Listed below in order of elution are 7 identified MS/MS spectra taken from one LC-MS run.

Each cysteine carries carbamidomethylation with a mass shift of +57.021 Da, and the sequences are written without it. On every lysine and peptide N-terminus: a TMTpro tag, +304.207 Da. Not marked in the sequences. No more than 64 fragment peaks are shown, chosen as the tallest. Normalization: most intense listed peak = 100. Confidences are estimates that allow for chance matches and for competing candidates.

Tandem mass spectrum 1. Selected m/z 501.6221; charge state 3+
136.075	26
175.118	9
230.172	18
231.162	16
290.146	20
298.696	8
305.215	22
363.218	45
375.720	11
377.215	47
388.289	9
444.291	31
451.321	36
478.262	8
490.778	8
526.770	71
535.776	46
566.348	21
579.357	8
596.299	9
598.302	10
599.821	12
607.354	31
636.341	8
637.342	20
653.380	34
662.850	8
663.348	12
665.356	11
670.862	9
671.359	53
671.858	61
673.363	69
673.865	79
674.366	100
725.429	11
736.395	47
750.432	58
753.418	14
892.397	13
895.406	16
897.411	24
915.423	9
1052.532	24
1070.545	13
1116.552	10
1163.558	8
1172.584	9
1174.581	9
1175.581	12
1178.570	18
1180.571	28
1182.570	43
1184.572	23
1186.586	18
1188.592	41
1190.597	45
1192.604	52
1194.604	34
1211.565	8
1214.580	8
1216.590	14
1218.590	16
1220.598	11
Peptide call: RYEPSDK
Est. probability: 0.99
Formula: C54[13C]14H109N13[15N]4O20
Backbone bonds with an ion: 5 of 6
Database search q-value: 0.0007
Source protein: Zinc finger CCCH domain-containing protein 18 (ZC3H18, Q86VM9)
Neutral mass: 1501.844 Da
Annotation:
136.075  imm Y
231.162  b1²⁺
305.215  intact tag
375.720  y4²⁺
377.215  b3²⁺
451.321  y1
526.770  b6²⁺
566.348  y2
607.354  b2-NH3
653.380  y3
725.429  a3
736.395  b3-NH3
750.432  y4
753.418  b3
1052.532  b6

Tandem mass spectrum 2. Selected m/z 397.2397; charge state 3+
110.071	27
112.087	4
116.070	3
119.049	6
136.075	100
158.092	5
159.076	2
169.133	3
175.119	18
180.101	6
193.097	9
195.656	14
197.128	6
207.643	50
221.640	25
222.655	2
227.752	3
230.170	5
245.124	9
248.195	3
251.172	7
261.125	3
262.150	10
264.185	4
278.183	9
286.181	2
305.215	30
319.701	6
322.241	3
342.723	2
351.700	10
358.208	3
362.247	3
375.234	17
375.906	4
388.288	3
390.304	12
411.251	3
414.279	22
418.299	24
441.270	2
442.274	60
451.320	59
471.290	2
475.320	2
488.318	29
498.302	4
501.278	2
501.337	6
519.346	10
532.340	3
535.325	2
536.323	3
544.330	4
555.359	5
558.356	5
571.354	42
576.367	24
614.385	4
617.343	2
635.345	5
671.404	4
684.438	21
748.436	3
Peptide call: HLM[Oxidation]LLSR
Est. probability: 0.99
Formula: C46[13C]7H93N13[15N]2O13S
Backbone bonds with an ion: 6 of 6
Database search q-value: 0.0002
Source protein: Replication factor C subunit 1 (RFC1, P35251)
Neutral mass: 1188.697 Da
Annotation:
110.071  imm H
112.087  imm R-NH3
158.092  y1-NH3
175.119  y1
221.640  b1²⁺
245.124  y2-NH3
262.150  y2
278.183  b2²⁺
305.215  intact tag
351.700  b3²⁺
358.208  y3-NH3
375.234  y3
375.906  precursor-CH4SO³⁺
414.279  a1
442.274  b1
471.290  y4-NH3
488.318  y4
555.359  b2
571.354  y5-CH4SO
617.343  y5-H2O
635.345  y5
684.438  y6-CH4SO
748.436  y6

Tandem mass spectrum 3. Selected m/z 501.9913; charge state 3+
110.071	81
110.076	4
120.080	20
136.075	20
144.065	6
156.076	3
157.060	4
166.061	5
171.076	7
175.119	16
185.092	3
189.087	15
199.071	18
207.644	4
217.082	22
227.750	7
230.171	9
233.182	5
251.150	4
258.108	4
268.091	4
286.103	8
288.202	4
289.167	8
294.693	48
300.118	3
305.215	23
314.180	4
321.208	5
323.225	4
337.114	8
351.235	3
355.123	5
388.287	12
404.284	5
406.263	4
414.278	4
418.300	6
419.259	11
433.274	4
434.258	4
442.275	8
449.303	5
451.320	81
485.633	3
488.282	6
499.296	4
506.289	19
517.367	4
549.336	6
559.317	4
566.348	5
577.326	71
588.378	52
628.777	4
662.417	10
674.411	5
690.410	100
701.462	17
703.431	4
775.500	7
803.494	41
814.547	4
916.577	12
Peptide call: NSALIIHK
Est. probability: 0.90
Formula: C56[13C]14H120N14[15N]4O17
Backbone bonds with an ion: 7 of 7
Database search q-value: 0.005
Source protein: Zinc finger protein 845 (ZNF845, Q96IR2)
Neutral mass: 1502.952 Da
Annotation:
110.071  imm H
251.150  int IH
294.693  y2²⁺
305.215  intact tag
351.235  y3²⁺
419.259  b1
451.320  y1
488.282  b2-H2O
506.289  b2
549.336  a3
559.317  b3-H2O
577.326  b3
588.378  y2
662.417  a4
690.410  b4
701.462  y3
775.500  a5
803.494  b5
814.547  y4
916.577  b6

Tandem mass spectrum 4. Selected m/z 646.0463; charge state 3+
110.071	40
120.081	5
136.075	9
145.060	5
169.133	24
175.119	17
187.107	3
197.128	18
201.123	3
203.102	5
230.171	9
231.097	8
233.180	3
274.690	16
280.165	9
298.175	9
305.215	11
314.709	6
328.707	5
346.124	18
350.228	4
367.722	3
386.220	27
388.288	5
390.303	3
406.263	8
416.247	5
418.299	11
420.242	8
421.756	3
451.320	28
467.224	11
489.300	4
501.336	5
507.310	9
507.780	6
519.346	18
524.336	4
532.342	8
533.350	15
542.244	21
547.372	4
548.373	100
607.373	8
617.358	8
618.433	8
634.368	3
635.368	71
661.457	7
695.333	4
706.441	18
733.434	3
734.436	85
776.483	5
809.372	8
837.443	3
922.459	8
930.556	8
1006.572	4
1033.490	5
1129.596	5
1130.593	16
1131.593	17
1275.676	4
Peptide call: TTQVPVTEDLPK
Est. probability: 0.99
Formula: C74[13C]14H148N16[15N]4O27
Backbone bonds with an ion: 9 of 11
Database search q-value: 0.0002
Source protein: PR domain zinc finger protein 2 (PRDM2, Q13029)
Neutral mass: 1935.117 Da
Annotation:
169.133  int VP-CO
197.128  int VP
201.123  int VT
203.102  int TE-CO
231.097  int TE
274.690  y2²⁺
280.165  int PVT-H2O
298.175  int PVT
305.215  intact tag
346.124  int TED
406.263  b1
451.320  y1
489.300  b2-H2O
507.310  b2
542.244  int PVTED
548.373  y2
607.373  a3
617.358  b3-H2O
635.368  b3
661.457  y3
706.441  a4
734.436  b4
776.483  y4
930.556  b6
1006.572  y6
1275.676  b9

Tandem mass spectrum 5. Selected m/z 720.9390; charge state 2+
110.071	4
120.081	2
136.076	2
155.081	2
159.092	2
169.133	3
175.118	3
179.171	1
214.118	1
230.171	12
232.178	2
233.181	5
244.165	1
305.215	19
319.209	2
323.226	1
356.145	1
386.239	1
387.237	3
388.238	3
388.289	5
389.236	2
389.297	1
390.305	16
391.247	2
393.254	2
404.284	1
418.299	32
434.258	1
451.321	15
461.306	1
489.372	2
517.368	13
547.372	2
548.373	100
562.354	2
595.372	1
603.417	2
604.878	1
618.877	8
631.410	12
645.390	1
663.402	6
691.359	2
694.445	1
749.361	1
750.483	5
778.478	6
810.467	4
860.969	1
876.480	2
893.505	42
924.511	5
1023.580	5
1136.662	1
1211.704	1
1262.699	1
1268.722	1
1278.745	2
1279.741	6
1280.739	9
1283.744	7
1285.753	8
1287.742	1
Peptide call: IVNFDPK
Est. probability: 0.85
Could also be: LVNFDPK (confidence 0.10)
Formula: C55[13C]14H111N11[15N]4O17
Backbone bonds with an ion: 6 of 6
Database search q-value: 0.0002
Neutral mass: 1439.863 Da
Annotation (top candidate):
120.081  imm F
214.118  int VN
305.215  intact tag
390.305  a1
418.299  b1
451.321  y1
489.372  a2
517.368  b2
548.373  y2
603.417  a3
631.410  b3
645.390  y3-H2O
663.402  y3
750.483  a4
778.478  b4
810.467  y4
876.480  b5-NH3
893.505  b5
924.511  y5
1023.580  y6

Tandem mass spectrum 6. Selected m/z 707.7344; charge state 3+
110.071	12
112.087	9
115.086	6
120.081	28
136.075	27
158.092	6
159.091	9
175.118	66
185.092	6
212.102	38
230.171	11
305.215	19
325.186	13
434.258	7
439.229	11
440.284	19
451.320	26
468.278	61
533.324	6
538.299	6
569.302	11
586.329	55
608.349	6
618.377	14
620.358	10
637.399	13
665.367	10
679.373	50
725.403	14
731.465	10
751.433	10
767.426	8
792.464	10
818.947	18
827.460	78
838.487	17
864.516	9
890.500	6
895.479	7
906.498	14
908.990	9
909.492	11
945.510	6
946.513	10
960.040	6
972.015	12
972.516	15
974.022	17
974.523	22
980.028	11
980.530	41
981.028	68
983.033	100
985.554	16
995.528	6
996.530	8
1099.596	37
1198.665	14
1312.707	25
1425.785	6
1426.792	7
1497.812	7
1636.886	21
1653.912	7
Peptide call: YPNINVNFLRPSQVR
Est. probability: 0.90
Formula: C90[13C]7H154N26[15N]2O25
Backbone bonds with an ion: 6 of 14
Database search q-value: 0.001
Source protein: [F-actin]-monooxygenase MICAL3 (MICAL3, Q7RTP6)
Neutral mass: 2120.181 Da
Annotation:
112.087  imm R-NH3
120.081  imm F
136.075  imm Y
158.092  y1-NH3
175.118  y1
185.092  int PS
212.102  int PN
305.215  intact tag
325.186  int PNI
439.229  int PNIN
440.284  a1
468.278  b1
538.299  int PNINV
569.302  y5-NH3
586.329  y5
608.349  y10²⁺
665.367  y11²⁺
679.373  b3
725.403  y6-NH3
818.947  y14-NH3²⁺
827.460  y14²⁺
838.487  y7-NH3
906.498  b5
985.554  y8-NH3
1099.596  y9-NH3
1198.665  y10-NH3
1312.707  y11-NH3
1425.785  y12-NH3
1426.792  y12-NH3 isotope
1636.886  y14-NH3
1653.912  y14

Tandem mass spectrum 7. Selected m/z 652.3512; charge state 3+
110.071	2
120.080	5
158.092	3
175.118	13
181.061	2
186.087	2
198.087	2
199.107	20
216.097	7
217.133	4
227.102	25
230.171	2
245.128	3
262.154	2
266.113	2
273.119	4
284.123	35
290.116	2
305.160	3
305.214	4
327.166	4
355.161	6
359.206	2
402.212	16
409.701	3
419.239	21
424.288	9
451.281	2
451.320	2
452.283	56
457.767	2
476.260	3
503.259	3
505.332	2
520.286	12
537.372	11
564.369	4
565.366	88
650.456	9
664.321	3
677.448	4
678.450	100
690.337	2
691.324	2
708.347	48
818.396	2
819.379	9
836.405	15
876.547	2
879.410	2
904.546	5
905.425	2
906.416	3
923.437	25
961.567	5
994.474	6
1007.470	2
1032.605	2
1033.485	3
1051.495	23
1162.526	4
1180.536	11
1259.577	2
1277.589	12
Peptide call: FILPEGASQGMTPFR
Est. probability: 0.99
Formula: C83[13C]7H140N20[15N]2O24S
Backbone bonds with an ion: 12 of 14
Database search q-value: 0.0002
Source protein: Microtubule-actin cross-linking factor 1, isoforms 6/7 (MACF1, O94854)
Neutral mass: 1954.032 Da
Annotation:
120.080  imm F
158.092  y1-NH3
175.118  y1
186.087  int QG
198.087  int SQ-H2O
199.107  int TP
216.097  int SQ
217.133  int PF-CO
227.102  int PE
245.128  int PF
266.113  int PEG-H2O
273.119  int SQG
284.123  int PEG
290.116  int GMT
305.160  y2-NH3
305.214  intact tag
355.161  int PEGA
402.212  y3-NH3
409.701  y7-H2O²⁺
419.239  y3
424.288  a1
452.283  b1
503.259  y4-NH3
520.286  y4
537.372  a2
565.366  b2
650.456  a3
678.450  b3
690.337  y6-H2O
691.324  y6-NH3
708.347  y6
818.396  y7-H2O
819.379  y7-NH3
836.405  y7
876.547  a5
904.546  b5
905.425  y8-H2O
906.416  y8-NH3
923.437  y8
961.567  b6
994.474  y9
1032.605  b7
1033.485  y10-H2O
1051.495  y10
1162.526  y11-H2O
1180.536  y11
1259.577  y12-H2O
1277.589  y12

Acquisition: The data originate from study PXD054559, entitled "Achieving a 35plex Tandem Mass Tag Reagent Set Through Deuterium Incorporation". The sample is from Homo sapiens. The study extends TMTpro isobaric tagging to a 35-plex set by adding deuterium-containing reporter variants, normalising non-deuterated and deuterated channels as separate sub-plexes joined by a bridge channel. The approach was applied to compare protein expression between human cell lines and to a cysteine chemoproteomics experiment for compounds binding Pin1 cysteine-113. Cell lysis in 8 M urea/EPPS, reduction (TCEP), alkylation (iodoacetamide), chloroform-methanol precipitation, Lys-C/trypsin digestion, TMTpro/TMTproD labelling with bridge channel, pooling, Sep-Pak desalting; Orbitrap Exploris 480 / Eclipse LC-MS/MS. Experimental condition: material: cells. enzyme=trypsin. Fragmentation was done with HCD.